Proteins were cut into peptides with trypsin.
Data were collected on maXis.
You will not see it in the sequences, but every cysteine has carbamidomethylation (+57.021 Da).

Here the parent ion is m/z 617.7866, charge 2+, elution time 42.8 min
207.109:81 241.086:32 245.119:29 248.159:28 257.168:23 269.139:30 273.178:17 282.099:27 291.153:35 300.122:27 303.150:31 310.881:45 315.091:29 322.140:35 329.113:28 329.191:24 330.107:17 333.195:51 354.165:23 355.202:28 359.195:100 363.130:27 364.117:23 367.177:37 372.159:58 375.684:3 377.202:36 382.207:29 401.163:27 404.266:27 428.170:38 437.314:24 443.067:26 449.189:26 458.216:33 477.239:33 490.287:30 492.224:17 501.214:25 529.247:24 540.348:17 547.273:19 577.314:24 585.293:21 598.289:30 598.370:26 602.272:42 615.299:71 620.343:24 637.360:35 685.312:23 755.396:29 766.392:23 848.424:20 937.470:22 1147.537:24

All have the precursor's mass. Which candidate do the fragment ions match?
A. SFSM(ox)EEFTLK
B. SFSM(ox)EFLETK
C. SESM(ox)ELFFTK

Selected: B, SFSM(ox)EFLETK. Count of matched b and y ions: 4 for A, 7 for B and 2 for C.

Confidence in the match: confident
Peaks accounted for: {"207.109": "a_2", "248.159": "y_2", "322.140": "b_3", "359.195": "y_3-H2O", "364.117": "internal-SM(ox)E", "377.202": "y_3", "490.287": "y_4", "492.224": "y_8-NH3^2+", "637.360": "y_5", "766.392": "y_6", "1147.537": "y_9"}